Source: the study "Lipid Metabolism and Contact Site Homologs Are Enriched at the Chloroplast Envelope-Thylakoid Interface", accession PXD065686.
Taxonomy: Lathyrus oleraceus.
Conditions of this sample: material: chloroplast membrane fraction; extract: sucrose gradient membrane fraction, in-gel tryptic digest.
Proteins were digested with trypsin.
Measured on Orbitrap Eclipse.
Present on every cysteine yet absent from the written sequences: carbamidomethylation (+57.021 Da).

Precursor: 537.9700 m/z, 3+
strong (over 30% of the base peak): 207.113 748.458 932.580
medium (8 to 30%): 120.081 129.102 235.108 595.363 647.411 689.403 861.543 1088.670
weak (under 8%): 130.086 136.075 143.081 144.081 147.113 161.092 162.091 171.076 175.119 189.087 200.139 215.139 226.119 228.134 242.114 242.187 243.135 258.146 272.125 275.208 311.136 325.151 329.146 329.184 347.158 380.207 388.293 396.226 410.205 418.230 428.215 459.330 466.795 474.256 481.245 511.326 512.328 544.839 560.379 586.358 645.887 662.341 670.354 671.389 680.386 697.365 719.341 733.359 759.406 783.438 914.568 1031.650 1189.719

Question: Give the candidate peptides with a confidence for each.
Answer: SFSTTGVALTSTALKK
Chance of being right: 0.99

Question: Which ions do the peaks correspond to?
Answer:
147.113 → y1
275.208 → y2
388.293 → y3
459.330 → y4
560.379 → y5
647.411 → y6
748.458 → y7
861.543 → y8
932.580 → y9
466.795 → y9++
1031.650 → y10
1088.670 → y11
544.839 → y11++
1189.719 → y12
595.363 → y12++
645.887 → y13++
689.403 → y14++
235.108 → b2
129.102 → y1-H2O
130.086 → y1-NH3
914.568 → y9-H2O
586.358 → y12-H2O++
733.359 → b8-H2O
207.113 → a2
161.092 → ST-CO internal
171.076 → ST-H2O internal
189.087 → ST internal
215.139 → LT internal
228.134 → GVA internal
242.187 → LK internal
258.146 → TGV internal
329.184 → TGVA internal
347.158 → STTG internal
120.081 → immonium F

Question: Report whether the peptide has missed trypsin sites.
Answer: Yes; the enzyme missed 1, after K15.